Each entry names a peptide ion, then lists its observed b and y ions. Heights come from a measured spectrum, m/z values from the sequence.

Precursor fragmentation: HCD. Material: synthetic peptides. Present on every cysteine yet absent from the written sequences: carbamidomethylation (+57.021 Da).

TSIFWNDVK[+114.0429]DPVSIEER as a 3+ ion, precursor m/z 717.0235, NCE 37
1) 1514.745, 30 y12
2) 1400.702, 40 y11
3) 1285.675, 40 y10
4) 1186.606, 140 y9
5) 944.468, 240 y8
6) 829.441, 1000 y7
7) 732.389, 100 y6
8) 700.854, 10 y11++
9) 643.341, 10 y10++
10) 635.319, 30 b5
11) 633.320, 490 y5
12) 593.807, 10 y9++
13) 546.288, 80 y4
14) 449.239, 10 b4
15) 433.204, 90 y3
16) 415.224, 30 y7++
17) 304.162, 190 y2
18) 302.171, 60 b3
19) 189.087, 150 b2
20) 175.119, 140 y1

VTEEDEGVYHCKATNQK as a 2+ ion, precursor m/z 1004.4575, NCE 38
1) 1305.637, 143 y11
2) 1159.490, 104 b10
3) 1149.547, 636 y9
4) 986.484, 1000 y8
5) 849.425, 779 y7
6) 760.300, 390 b7
7) 689.394, 506 y6
8) 574.235, 104 b5
9) 561.299, 922 y5
10) 493.745, 130 y8++
11) 490.262, 636 y4
12) 459.209, 104 b4
13) 389.214, 584 y3
14) 330.166, 143 b3
15) 275.171, 286 y2
16) 201.123, 610 b2
17) 147.113, 91 y1

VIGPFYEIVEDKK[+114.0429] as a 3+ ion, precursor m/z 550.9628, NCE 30
1) 974.515, 340 y7
2) 919.492, 90 b8
3) 845.473, 470 y6
4) 806.408, 400 b7
5) 776.406, 40 y12++
6) 732.389, 1000 y5
7) 719.864, 140 y11++
8) 691.354, 200 y10++
9) 677.366, 140 b6
10) 633.320, 900 y4
11) 514.302, 100 b5
12) 504.278, 440 y3
13) 389.251, 350 y2
14) 366.698, 70 y5++
15) 270.181, 80 b3
16) 261.156, 230 y1
17) 213.160, 400 b2

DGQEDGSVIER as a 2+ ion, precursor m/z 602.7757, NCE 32
1) 1032.496, 50 y9
2) 904.437, 940 y8
3) 775.394, 1000 y7
4) 660.367, 810 y6
5) 603.346, 800 y5
6) 516.751, 40 y9++
7) 516.314, 230 y4
8) 430.157, 40 b4
9) 417.246, 300 y3
10) 304.162, 190 y2
11) 301.114, 280 b3
12) 175.119, 310 y1
13) 173.056, 260 b2

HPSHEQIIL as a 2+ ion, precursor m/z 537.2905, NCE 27
1) 942.479, 30 b8
2) 936.515, 30 y8
3) 829.395, 310 b7
4) 716.311, 140 b6
5) 588.253, 20 b5
6) 471.743, 270 b8++
7) 468.761, 10 y8++
8) 459.210, 20 b4
9) 415.201, 1000 b7++
10) 358.659, 460 b6++
11) 245.186, 150 y2
12) 235.119, 20 b2
13) 132.102, 20 y1

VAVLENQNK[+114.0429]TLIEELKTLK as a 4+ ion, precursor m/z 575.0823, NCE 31
1) 1187.725, 90 y10
2) 1086.677, 130 y9
3) 1014.570, 370 y16++
4) 973.593, 350 y8
5) 958.028, 570 y15++
6) 893.507, 460 y14++
7) 868.452, 20 b8
8) 860.509, 550 y7
9) 836.486, 140 y13++
10) 772.456, 190 y12++
11) 733.418, 140 y18+++
12) 731.466, 220 y6
13) 715.435, 80 y11++
14) 709.739, 390 y17+++
15) 676.716, 640 y16+++
16) 639.021, 200 y15+++
17) 626.351, 20 b6
18) 602.424, 130 y5
19) 596.007, 90 y14+++
20) 594.366, 140 y10++
21) 543.842, 80 y9++
22) 515.307, 30 y12+++
23) 489.340, 100 y4
24) 487.300, 190 y8++
25) 430.758, 60 y7++
26) 383.265, 20 b4
27) 366.237, 20 y6++
28) 361.245, 110 y3
29) 301.715, 40 y5++
30) 270.181, 230 b3
31) 260.197, 40 y2
32) 171.113, 1000 b2
33) 147.113, 140 y1